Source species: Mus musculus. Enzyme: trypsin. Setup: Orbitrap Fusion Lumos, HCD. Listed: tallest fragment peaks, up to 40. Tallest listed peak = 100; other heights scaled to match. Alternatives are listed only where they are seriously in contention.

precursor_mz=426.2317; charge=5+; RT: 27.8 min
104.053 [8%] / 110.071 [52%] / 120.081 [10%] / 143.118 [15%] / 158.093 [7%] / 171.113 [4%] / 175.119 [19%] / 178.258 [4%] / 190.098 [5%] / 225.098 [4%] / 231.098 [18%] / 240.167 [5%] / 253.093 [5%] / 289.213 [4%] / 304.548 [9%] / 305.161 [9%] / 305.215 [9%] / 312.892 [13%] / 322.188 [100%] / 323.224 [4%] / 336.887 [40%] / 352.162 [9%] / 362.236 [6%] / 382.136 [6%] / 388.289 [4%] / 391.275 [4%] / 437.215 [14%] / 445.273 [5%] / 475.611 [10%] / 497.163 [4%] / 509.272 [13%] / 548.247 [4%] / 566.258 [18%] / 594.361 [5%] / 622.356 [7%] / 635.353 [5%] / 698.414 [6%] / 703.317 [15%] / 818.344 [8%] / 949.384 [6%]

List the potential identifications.
(tmtpro)-RK(tmtpro)N(deam)GLMDHEDFR
How sure: 85%
Close rivals: (tmtpro)-R(cit)K(tmtpro)NGLMDHEDFR (prob. 10%)
The peaks do not settle the modification site.

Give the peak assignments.
immonium M 104.053, immonium H 110.071, immonium F 120.081, GL-CO internal 143.118, y1-NH3 158.093, GL internal 171.113, y1 175.119, DH-CO internal 225.098, DH internal 253.093, y2-NH3 305.161, intact tag 305.215, y2 322.188, b3(3+) 336.887, y5(2+) 352.162, DHE internal 382.136, y3 437.215, b7(3+) 475.611, DHED internal 497.163, y4-H2O 548.247, y4 566.258, y5 703.317, y6 818.344, y7 949.384

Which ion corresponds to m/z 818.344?
The peak at m/z 818.344 is y6: the last 6 residues (DHEDFR), charge 1+.

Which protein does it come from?
Alpha-actinin-2 (Actn2, Q9JI91), residues 768 to 779.

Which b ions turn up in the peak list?
b3 and b7.